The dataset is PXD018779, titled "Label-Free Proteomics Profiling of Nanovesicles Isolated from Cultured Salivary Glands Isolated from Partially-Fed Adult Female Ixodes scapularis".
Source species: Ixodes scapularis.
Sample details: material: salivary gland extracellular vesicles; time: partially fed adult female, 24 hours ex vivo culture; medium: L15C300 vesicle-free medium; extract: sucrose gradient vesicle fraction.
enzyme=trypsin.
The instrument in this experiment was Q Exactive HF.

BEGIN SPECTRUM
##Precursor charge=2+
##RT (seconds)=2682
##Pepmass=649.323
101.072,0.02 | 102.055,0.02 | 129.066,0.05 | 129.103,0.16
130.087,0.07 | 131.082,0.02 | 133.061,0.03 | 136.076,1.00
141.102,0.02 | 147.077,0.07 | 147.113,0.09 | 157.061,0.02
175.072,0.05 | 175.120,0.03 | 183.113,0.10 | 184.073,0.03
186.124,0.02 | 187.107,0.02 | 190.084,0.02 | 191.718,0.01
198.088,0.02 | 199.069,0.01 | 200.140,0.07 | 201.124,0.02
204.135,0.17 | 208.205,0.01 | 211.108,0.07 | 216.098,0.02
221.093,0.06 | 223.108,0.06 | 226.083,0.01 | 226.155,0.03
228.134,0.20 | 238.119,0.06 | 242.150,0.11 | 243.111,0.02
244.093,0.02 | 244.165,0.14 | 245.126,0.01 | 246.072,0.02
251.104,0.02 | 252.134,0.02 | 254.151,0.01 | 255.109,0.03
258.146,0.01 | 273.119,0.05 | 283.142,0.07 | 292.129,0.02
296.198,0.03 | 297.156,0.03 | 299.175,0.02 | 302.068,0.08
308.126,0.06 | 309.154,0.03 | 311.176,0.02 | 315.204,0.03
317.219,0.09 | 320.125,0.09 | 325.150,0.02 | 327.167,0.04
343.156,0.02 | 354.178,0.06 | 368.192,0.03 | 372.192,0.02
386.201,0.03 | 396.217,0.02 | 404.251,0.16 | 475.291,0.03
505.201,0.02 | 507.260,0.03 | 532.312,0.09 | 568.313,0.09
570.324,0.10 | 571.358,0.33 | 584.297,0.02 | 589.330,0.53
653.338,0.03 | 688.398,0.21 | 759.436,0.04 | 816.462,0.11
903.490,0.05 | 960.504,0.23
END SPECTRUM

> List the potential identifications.
* SSYGSGAVGGASLGK - firm

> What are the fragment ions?
147.11,y1
204.14,y2
317.22,y3
404.25,y4
475.29,y5
532.31,y6
589.33,y7
688.40,y8
759.44,y9
816.46,y10
903.49,y11
960.50,y12
175.07,b2
129.10,y1-H2O
130.09,y1-NH3
186.12,y2-H2O
187.11,y2-NH3
157.06,b2-H2O
320.13,b3-H2O
147.08,a2
101.07,internal-GA-CO
129.07,internal-GA
183.11,internal-SL-H2O
198.09,internal-SGA-H2O
201.12,internal-SL
216.10,internal-SGA
221.09,internal-YG
223.11,internal-SY-CO
228.13,internal-GAV
251.10,internal-SY
258.15,internal-SLG
273.12,internal-GSGA
308.13,internal-SYG
136.08,imm Y

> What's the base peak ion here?
The peak at m/z 136.076 comes from imm Y, that is, the immonium ion of tyrosine.

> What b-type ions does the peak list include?
b2.

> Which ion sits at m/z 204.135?
The ion observed at m/z 204.135 is y2. It represents the last 2 residues (GK), charge 1+.